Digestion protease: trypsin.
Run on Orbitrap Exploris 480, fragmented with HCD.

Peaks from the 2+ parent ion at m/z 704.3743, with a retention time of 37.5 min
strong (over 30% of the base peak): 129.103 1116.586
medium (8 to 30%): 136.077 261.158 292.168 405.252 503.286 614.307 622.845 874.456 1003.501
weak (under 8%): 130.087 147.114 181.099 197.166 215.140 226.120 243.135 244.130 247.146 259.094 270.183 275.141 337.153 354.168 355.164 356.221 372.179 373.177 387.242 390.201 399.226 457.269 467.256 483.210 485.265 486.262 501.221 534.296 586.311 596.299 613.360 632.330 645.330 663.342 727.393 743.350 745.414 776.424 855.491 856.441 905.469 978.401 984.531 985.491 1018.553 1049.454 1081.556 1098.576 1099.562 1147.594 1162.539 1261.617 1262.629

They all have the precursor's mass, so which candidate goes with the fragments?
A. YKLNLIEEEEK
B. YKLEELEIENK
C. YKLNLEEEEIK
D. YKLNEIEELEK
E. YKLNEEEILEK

Choose B, YKLEELEIENK. Count of matched b and y ions: 7 for A, 18 for B, 7 for C, 7 for D and 7 for E.

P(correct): 99%
What each peak is:
129.103,y1-H2O
1116.586,y9
292.168,b2
1003.501,y8
261.158,y2
136.077,Y immonium
622.845,y10 2+
874.456,y7
405.252,b3
503.286,y4
372.179,internal-LEE
390.201,y3
745.414,y6
147.114,y1
243.135,internal-LE
632.330,y5
275.141,b2-NH3
244.130,y2-NH3
485.265,internal-LEEL
905.469,b7
501.221,internal-EELE
387.242,b3-H2O
1018.553,b8
130.087,y1-NH3
354.168,internal-LEE-H2O
1099.562,y9-NH3
985.491,y8-H2O
534.296,b4
215.140,internal-LE-CO
1147.594,b9
663.342,b5
776.424,b6
856.441,y7-H2O
259.094,internal-EE
373.177,y3-NH3
645.330,b5-H2O
356.221,internal-LEI
486.262,y4-NH3
1098.576,y9-H2O